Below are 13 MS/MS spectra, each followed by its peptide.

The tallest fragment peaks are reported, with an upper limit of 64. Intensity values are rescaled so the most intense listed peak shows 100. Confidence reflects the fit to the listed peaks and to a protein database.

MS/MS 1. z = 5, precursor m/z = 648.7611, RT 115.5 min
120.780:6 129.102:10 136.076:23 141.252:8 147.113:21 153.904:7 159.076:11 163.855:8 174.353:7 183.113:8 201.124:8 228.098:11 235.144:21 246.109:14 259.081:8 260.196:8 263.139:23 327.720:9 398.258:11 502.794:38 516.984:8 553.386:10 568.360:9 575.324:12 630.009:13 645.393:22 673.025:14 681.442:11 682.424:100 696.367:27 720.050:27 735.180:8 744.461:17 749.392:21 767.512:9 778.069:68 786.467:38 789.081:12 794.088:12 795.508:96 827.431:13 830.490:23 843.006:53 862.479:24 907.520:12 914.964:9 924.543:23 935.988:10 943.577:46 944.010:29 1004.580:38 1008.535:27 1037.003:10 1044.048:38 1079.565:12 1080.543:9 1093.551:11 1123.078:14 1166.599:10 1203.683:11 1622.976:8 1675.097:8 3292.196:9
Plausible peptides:
#1 IRGLLEIISSAAEYSELSIRHREENIIK (confidence 90%)
Precursor mass error: +0.5 ppm | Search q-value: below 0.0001 | Precursor neutral mass: 3238.769 Da | Order taken from the database: I1-L5, S15-I26
Annotation: 682.424 (b6+), 795.508 (b7+), 778.069 (y20+++), 1044.048 (y17++), 944.010 (y15++), 720.050 (y18+++), 1008.535 (y16++), 696.367 (y17+++), 862.479 (y14++), 136.076 (Y immonium), 147.113 (y1+), 1123.078 (y19++), 246.109 (SSA internal), 1079.565 (y18++), 575.324 (y14+++), 159.076 (SA internal), 398.258 (b7++), 228.098 (SSA-H2O internal), 1166.599 (y20++), 553.386 (b5+), 129.102 (y1-H2O+), 767.512 (a7+), 260.196 (y2+), 183.113 (IS-H2O internal), 201.124 (IS internal)

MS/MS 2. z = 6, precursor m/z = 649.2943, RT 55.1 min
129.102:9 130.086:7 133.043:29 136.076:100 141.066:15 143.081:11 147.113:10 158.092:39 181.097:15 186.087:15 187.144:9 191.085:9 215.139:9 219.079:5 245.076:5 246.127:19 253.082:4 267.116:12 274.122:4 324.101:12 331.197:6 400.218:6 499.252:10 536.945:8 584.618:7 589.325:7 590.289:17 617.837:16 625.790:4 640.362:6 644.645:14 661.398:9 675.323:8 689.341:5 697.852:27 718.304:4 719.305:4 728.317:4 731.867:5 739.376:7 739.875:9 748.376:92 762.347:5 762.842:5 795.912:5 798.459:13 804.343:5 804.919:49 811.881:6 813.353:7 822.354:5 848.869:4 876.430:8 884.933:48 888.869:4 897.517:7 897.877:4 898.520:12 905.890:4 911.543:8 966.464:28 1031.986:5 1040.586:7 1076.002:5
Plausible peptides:
#1 NATIVHTDDKDADDETSMYC[+57.0215]ITC[+57.0215]GHEIHSRTAVK (confidence 90%)
Precursor mass error: -2.2 ppm | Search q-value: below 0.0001 | Precursor neutral mass: 3889.722 Da | Order taken from the database: N1-A2, T3-I4, V5-S17, S29-V33
Annotation: 136.076 (Y immonium), 748.376 (y13++), 804.919 (y14++), 884.933 (y15++), 158.092 (a2+), 133.043 (C(cam) immonium), 966.464 (y16++), 697.852 (y12++), 246.127 (C[+57.0215]I-CO internal), 590.289 (y15+++), 617.837 (y11++), 186.087 (b2+), 644.645 (y16+++), 798.459 (y7+), 324.101 (YC[+57.0215] internal), 147.113 (y1+), 499.252 (y13+++), 187.144 (TI-CO internal), 661.398 (y6+), 191.085 (SM-CO internal), 215.139 (TI internal), 129.102 (y1-H2O+), 739.875 (y13-H2O++ M+1), 911.543 (y8+), 536.945 (y14+++), 130.086 (y1-NH3+), 589.325 (y10++), 739.376 (y13-H2O++), 1040.586 (y9+), 400.218 (b4+), 795.912 (y14-H2O++), 1031.986 (y17++), 219.079 (SM internal), 689.341 (y12-NH3++), 245.076 (DE internal), 274.122 (C[+57.0215]I internal), 905.890 (b17-H2O++)

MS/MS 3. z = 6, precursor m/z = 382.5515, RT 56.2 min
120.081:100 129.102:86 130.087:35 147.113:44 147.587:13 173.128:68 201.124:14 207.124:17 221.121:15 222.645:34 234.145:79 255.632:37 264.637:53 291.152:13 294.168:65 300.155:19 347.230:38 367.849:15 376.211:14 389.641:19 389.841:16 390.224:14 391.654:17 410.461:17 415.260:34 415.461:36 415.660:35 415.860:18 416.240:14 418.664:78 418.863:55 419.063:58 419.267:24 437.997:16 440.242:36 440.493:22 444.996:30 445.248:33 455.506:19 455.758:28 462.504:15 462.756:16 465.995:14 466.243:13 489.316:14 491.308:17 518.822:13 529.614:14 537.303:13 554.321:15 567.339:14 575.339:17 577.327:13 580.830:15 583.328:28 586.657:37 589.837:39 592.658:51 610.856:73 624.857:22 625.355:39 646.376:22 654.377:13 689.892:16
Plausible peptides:
#1 RHFSAPSHIRRVLMSAPLSK (confidence 90%)
Precursor mass error: +0.6 ppm | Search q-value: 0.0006 | Precursor neutral mass: 2289.265 Da | Order taken from the database: R1-H2, P6-S15
Annotation: 120.081 (F immonium), 129.102 (y1-H2O+), 234.145 (y2+), 294.168 (b2+), 264.637 (b4++), 592.658 (b15+++), 147.113 (y1+), 347.230 (y3+), 255.632 (b4-H2O++), 130.087 (y1-NH3+), 222.645 (y4++), 300.155 (b5++), 221.121 (b3++), 291.152 (b5-H2O++), 147.587 (b2++)

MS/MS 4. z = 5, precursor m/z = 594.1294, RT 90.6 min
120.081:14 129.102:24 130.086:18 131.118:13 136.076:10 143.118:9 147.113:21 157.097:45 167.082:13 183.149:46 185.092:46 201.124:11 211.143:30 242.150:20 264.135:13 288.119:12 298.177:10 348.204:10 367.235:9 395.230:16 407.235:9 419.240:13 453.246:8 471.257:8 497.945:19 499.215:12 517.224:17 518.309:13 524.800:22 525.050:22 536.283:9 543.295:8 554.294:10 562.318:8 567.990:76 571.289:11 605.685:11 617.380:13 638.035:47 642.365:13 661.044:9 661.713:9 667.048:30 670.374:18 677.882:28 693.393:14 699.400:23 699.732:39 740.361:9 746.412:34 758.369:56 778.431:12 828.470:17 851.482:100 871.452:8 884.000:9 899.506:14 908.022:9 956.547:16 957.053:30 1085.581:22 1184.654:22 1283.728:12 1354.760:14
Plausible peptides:
#1 LQAGTTADLPSPLPLHAVVWAPRADNKK (confidence 99%)
Precursor mass error: -1.1 ppm | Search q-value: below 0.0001 | Precursor neutral mass: 2965.611 Da | Order taken from the database: L1-Q2, A3-T5, T6-D8, P14-L15, P22-K27
Annotation: 851.482 (y15++), 567.990 (y15+++), 758.369 (b8+), 638.035 (y17+++), 185.092 (PS internal), 183.149 (LP-CO internal), 157.097 (PS-CO internal), 699.732 (y19+++ M+1), 746.412 (y13++), 957.053 (y17++ M+1), 667.048 (y18+++), 211.143 (LP internal), 677.882 (y12++), 129.102 (y1-H2O+), 699.400 (y19+++), 1184.654 (y10+), 1085.581 (y9+), 147.113 (y1+), 242.150 (b2+), 497.945 (y13+++), 130.086 (y1-NH3+), 828.470 (y7+), 395.230 (LPSP internal), 956.547 (y17++), 899.506 (y8+), 1354.760 (y12+), 518.309 (PLHAV internal), 419.240 (PLHA internal), 642.365 (y11++), 617.380 (PLHAVV internal), 167.082 (PS-H2O internal), 288.119 (TAD internal), 1283.728 (y11+), 605.685 (y16+++), 298.177 (LPS internal), 554.294 (b6-H2O+), 348.204 (PLH internal), 740.361 (b8-H2O+), 908.022 (y16++), 871.452 (b9+), 543.295 (y9++), 471.257 (b5+), 453.246 (b5-H2O+)

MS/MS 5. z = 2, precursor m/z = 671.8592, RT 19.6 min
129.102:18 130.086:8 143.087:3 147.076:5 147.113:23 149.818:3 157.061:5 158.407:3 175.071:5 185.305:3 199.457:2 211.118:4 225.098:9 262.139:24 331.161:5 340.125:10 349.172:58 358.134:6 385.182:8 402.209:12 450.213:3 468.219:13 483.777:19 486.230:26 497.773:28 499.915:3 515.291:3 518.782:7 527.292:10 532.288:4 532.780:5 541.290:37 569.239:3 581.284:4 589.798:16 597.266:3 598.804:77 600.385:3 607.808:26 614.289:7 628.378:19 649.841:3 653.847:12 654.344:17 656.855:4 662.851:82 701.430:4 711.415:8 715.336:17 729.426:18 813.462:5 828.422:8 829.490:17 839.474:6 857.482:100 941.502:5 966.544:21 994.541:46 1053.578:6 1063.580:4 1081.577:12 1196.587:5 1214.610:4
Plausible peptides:
#1 SSARILTQHSDK (confidence 99%)
Precursor mass error: +2.8 ppm | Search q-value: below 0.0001 | Precursor neutral mass: 1341.704 Da | Order taken from the database: A3-R4
Annotation: 857.482 (b8+), 662.851 (parent-H2O++), 598.804 (b11++), 349.172 (y3+), 994.541 (b9+), 541.290 (b10++), 497.773 (b9++), 486.230 (y4+), 262.139 (y2+), 147.113 (y1+), 966.544 (a9+), 628.378 (b6+), 729.426 (b7+), 129.102 (y1-H2O+), 829.490 (a8+), 715.336 (y6+), 589.798 (b11-H2O++), 468.219 (y4-H2O+), 402.209 (b4+), 1081.577 (b10+), 340.125 (HSD internal), 225.098 (HS internal), 828.422 (y7+), 711.415 (b7-H2O+), 385.182 (b4-NH3+), 130.086 (y1-NH3+), 614.289 (y5+), 1053.578 (a10+), 839.474 (b8-H2O+), 941.502 (y8+), 331.161 (y3-H2O+), 157.061 (b2-H2O+), 147.076 (a2+), 532.780 (b10-NH3++), 175.071 (b2+), 701.430 (a7+), 532.288 (b10-H2O++), 600.385 (a6+), 597.266 (y5-NH3+), 515.291 (b5+)

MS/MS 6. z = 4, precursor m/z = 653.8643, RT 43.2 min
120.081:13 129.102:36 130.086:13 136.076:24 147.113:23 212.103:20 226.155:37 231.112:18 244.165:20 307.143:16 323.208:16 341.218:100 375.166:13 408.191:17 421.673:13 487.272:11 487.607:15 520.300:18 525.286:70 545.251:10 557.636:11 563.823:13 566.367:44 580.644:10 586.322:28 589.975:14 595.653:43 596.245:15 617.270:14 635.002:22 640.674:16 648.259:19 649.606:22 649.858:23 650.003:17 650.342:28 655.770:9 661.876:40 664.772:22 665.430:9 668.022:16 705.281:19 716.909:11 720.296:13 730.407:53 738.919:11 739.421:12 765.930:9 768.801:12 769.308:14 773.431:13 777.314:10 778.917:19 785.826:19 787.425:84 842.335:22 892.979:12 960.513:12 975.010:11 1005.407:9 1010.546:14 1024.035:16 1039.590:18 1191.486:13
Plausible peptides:
#1 QLLRRHQNLYHNPNYVPKPPK (confidence 99%)
Precursor mass error: +1.3 ppm | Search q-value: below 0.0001 | Precursor neutral mass: 2611.428 Da | Order taken from the database: Q1-Y10, P17-K18
Annotation: 341.218 (y3+), 787.425 (b12++), 525.286 (b12+++), 730.407 (b11++), 566.367 (y5+), 595.653 (b14+++), 661.876 (b10++), 226.155 (y2-H2O+), 129.102 (y1-H2O+), 650.342 (b15+++ M+1), 136.076 (Y immonium), 147.113 (y1+), 649.858 (parent-NH3++++ M+1), 649.606 (parent-NH3++++), 244.165 (y2+), 212.103 (NP internal), 778.917 (b12-NH3++), 520.300 (y9++), 1039.590 (y9+), 650.003 (b15+++), 1024.035 (b16++), 323.208 (y3-H2O+), 487.607 (b11+++ M+1), 130.086 (y1-NH3+), 375.166 (PNY internal), 892.979 (b14++), 557.636 (b13+++), 487.272 (b11+++), 665.430 (y6+)

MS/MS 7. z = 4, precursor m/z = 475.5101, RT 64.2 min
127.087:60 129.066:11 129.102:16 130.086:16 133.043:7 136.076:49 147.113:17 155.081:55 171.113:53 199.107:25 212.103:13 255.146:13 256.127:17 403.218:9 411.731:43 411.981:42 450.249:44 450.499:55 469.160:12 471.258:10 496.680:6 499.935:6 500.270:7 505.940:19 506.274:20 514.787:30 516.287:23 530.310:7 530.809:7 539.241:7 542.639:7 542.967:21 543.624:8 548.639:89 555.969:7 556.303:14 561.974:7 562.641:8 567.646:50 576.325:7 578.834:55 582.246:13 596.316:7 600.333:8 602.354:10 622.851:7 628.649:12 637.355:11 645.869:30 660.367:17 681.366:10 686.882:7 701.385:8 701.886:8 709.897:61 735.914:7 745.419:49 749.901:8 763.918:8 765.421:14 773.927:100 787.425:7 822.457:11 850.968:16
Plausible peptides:
#1 TPGPGAQSALRALARSSMK (confidence 90%)
Precursor mass error: -2.3 ppm | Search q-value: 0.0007 | Precursor neutral mass: 1898.011 Da | Order taken from the database: A9-M18
Annotation: 773.927 (y15++), 548.639 (y16+++), 709.897 (y13++), 127.087 (PG-CO internal), 155.081 (PG internal), 450.499 (y18++++ M+1), 171.113 (a2+), 567.646 (y17+++), 745.419 (y14++), 450.249 (y18++++), 411.731 (y16++++), 411.981 (y16++++ M+1), 645.869 (y12++), 199.107 (b2+), 516.287 (y15+++), 256.127 (b3+), 147.113 (y1+), 130.086 (y1-NH3+), 850.968 (y17++), 129.102 (y1-H2O+), 765.421 (y15-NH3++), 212.103 (GPG internal), 637.355 (b14-H2O++), 129.066 (GA internal), 822.457 (y16++), 471.258 (parent-NH3++++), 602.354 (y11++), 701.886 (y13-NH3++ M+1), 701.385 (y13-NH3++)

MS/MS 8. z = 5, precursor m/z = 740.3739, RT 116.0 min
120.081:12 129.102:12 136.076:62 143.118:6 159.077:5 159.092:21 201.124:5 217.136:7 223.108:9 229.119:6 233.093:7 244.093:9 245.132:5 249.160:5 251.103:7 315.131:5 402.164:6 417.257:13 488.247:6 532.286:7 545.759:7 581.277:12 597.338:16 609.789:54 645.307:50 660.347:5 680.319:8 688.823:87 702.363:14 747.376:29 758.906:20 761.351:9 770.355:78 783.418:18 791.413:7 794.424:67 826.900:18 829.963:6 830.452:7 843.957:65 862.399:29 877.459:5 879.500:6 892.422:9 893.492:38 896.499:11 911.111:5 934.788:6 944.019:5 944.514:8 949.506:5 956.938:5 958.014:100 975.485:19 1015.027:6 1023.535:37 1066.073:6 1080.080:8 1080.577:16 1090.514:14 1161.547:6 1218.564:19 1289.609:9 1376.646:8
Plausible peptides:
#1 KGNSPLWLAANGGHLAVVEMLYSAGADIDSQDNRK (confidence 99%)
Precursor mass error: +0.3 ppm | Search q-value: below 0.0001 | Precursor neutral mass: 3696.833 Da | Order taken from the database: K1-L6, A10-H14, N33-K35
Annotation: 958.014 (b19++), 688.823 (y13++), 770.355 (y14++), 794.424 (b16++), 843.957 (b17++), 136.076 (Y immonium), 609.789 (y11++), 645.307 (y12++), 893.492 (b18++), 1023.535 (b20++), 862.399 (y7+), 747.376 (y6+), 159.092 (W immonium), 758.906 (b15++), 975.485 (y8+), 1218.564 (y11+), 783.418 (b7+), 826.900 (y15++), 597.338 (b6+), 1080.577 (b21++ M+1), 702.363 (b14++), 1090.514 (y9+), 417.257 (y3+), 129.102 (y1-H2O+), 581.277 (y10++), 896.499 (b8+), 223.108 (YS-CO internal), 244.093 (QD internal), 761.351 (y14-H2O++), 892.422 (y16++), 1289.609 (y12+), 1376.646 (y13+), 1080.080 (b21++), 233.093 (YS-H2O internal), 545.759 (y9++), 532.286 (y4+), 217.136 (ML-CO internal), 251.103 (YS internal), 1015.027 (b20-NH3++), 1161.547 (y10+), 934.788 (y27+++), 229.119 (VE internal), 488.247 (y8++), 245.132 (ML internal), 201.124 (VE-CO internal), 956.938 (y17++), 949.506 (b19-NH3++), 911.111 (y26+++), 660.347 (y5+), 159.077 (SA internal), 315.131 (AGAD internal)

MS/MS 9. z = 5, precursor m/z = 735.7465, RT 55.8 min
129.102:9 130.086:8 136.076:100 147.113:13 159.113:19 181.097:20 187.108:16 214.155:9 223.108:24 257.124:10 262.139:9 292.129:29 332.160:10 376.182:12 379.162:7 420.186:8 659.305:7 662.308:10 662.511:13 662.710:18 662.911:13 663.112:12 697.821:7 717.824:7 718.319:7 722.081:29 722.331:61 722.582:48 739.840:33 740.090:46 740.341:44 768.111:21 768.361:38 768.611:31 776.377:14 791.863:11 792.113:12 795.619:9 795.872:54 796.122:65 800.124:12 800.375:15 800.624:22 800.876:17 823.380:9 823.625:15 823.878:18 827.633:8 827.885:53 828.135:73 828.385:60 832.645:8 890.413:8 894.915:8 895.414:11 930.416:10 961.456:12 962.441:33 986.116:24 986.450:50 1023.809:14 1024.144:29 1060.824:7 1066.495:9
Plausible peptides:
#1 VSYQQIAPHMTRQFQSRC[+57.0215]PTC[+57.0215]HGQGETINDK (confidence 90%)
Precursor mass error: +0.7 ppm | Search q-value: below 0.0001 | Precursor neutral mass: 3673.696 Da | Order taken from the database: V1-S2, Y3-Q4, I6-A7, P8-Q15, S16-T20, C21-H22, G23-Q24, E26-I28
Annotation: 136.076 (Y immonium), 986.450 (b25+++ M+1), 962.441 (y24+++), 1024.144 (y26+++ M+1), 986.116 (b25+++), 159.113 (a2+), 187.108 (b2+), 776.377 (y7+), 1023.809 (y26+++), 147.113 (y1+), 961.456 (y9+), 376.182 (y3+), 930.416 (y16++), 332.160 (b3-H2O+), 1066.495 (y27+++), 129.102 (y1-H2O+), 262.139 (y2+), 130.086 (y1-NH3+), 420.186 (y11+++), 379.162 (SYQ internal)

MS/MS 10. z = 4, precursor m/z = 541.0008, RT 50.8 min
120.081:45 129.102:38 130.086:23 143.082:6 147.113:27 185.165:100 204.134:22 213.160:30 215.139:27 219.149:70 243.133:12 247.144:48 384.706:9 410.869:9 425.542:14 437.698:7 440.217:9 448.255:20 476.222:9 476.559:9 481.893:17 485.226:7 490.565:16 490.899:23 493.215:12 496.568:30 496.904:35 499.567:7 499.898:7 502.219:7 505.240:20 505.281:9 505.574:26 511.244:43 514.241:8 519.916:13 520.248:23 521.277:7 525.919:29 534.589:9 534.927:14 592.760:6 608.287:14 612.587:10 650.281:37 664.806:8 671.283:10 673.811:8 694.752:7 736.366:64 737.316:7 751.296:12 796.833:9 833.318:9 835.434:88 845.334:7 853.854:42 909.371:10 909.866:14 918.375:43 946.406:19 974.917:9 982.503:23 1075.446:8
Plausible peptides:
#1 IVLENSC[+57.0215]RADEHEC[+57.0215]PFGK (confidence 99%)
Precursor mass error: +0.6 ppm | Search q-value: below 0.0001 | Precursor neutral mass: 2159.974 Da | Order taken from the database: I1-V2, S6-D10, H12-E13, P15-F16
Annotation: 185.165 (a2+), 120.081 (F immonium), 918.375 (y15++), 853.854 (y14++), 129.102 (y1-H2O+), 650.281 (y16+++), 213.160 (b2+), 147.113 (y1+), 130.086 (y1-NH3+), 204.134 (y2+), 448.255 (y4+), 608.287 (y5+), 909.866 (y15-NH3++), 493.215 (y8-H2O++), 612.587 (y15+++), 909.371 (y15-H2O++), 796.833 (y13++), 974.917 (y16++), 845.334 (y14-NH3++), 502.219 (y8++), 437.698 (y7++)

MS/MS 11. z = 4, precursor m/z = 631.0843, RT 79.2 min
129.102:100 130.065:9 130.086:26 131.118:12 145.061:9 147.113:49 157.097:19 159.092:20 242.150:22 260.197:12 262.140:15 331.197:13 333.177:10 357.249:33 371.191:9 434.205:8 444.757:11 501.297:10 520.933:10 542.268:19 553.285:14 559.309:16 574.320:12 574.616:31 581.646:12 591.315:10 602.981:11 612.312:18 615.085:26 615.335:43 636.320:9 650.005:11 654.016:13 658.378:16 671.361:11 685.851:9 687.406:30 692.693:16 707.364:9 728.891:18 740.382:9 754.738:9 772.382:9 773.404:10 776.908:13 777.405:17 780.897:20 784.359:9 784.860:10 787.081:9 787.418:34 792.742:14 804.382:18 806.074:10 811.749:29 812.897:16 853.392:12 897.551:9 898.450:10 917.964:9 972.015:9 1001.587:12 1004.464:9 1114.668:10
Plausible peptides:
#1 VM[+15.9949]C[+57.0215]FYRRRDLPNPLIQLADK (confidence 90%)
Precursor mass error: -0.5 ppm | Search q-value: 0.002 | Precursor neutral mass: 2520.308 Da | Order taken from the database: V1-D9, L10-N12
Annotation: 129.102 (y1-H2O+), 147.113 (y1+), 615.335 (parent-CH4SO++++ M+1), 574.616 (b13+++), 687.406 (y6+), 615.085 (parent-CH4SO++++), 130.086 (y1-NH3+), 542.268 (b12+++), 804.382 (b12-NH3++), 612.312 (b14+++), 812.897 (b12++), 692.693 (b16+++), 262.140 (y2+), 574.320 (y5+), 650.005 (b15+++), 333.177 (y3+), 917.964 (b14++), 434.205 (b9+++)

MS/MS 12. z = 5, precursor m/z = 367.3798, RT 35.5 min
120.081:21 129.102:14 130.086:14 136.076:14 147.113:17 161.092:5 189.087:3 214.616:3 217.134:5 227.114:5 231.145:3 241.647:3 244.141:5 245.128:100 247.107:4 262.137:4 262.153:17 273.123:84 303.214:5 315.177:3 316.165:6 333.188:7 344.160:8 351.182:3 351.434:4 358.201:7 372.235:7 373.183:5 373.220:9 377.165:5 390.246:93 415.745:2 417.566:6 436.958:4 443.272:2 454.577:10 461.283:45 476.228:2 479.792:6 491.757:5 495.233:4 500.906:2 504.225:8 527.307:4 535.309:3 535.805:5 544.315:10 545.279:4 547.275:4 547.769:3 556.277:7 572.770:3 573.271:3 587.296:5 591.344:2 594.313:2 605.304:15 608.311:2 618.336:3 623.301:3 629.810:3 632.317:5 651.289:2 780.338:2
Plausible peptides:
#1 ASREMFEARHQLDDK (confidence 90%)
Precursor mass error: -0.5 ppm | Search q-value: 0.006 | Precursor neutral mass: 1831.863 Da | Order taken from the database: A1-R3, E4-M5, A8-L12
Annotation: 120.081 (F immonium), 147.113 (y1+), 129.102 (y1-H2O+), 130.086 (y1-NH3+), 556.277 (y9++), 491.757 (y8++), 377.165 (y3+), 547.275 (y9-H2O++), 262.137 (y2+), 189.087 (y3++), 547.769 (y9-NH3++), 315.177 (b3+), 629.810 (y10++)

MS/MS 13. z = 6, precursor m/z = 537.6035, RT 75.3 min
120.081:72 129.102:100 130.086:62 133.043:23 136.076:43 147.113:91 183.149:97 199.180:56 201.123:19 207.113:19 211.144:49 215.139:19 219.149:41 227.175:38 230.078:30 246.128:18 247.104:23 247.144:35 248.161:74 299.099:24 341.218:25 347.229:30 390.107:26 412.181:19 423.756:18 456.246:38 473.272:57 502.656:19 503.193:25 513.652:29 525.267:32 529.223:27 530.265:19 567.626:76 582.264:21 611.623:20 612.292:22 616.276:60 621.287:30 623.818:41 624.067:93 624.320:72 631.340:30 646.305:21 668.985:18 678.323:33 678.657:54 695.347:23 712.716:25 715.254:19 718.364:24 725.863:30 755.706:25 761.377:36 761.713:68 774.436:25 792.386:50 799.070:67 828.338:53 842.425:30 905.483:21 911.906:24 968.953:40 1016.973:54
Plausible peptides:
#1 LLNDC[+57.0215]LPLESHLDHRLHDHMNAEIVTK (confidence 99%)
Precursor mass error: -4.5 ppm | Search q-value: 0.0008 | Precursor neutral mass: 3219.577 Da | Order taken from the database: L6-P7, S10-D13, H14-H19, N21-I24
Annotation: 129.102 (y1-H2O+), 147.113 (y1+), 567.626 (y14+++), 248.161 (y2+), 761.713 (y19+++ M+1), 799.070 (y20+++), 130.086 (y1-NH3+), 616.276 (b5+), 199.180 (a2+), 456.246 (b4+), 227.175 (b2+), 761.377 (y19+++), 842.425 (y14-NH3++), 347.229 (y3+), 390.107 (NDC[+57.0215] internal), 774.436 (y7+), 503.193 (LNDC[+57.0215] internal), 341.218 (b3+), 718.364 (y18+++), 133.043 (C(cam) immonium), 695.347 (y12-H2O++), 905.483 (y8+)

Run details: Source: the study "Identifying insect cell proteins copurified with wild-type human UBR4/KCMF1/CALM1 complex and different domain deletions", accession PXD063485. The sample was obtained from Trichoplusia ni. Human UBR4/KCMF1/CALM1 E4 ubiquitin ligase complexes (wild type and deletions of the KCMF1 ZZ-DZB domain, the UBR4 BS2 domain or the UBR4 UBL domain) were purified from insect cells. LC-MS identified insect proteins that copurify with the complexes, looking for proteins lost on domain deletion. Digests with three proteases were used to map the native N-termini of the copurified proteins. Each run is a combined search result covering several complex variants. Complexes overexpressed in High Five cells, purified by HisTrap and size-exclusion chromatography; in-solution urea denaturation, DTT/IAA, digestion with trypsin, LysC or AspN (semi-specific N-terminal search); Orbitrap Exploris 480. Sample conditions: strain: High Five cells; material: purified recombinant human UBR4/KCMF1/CALM1 complex with copurified insect proteins; extract: HisTrap affinity and size-exclusion purification. The digesting enzyme was trypsin. Spectra were recorded on Orbitrap Exploris 480 using HCD fragmentation.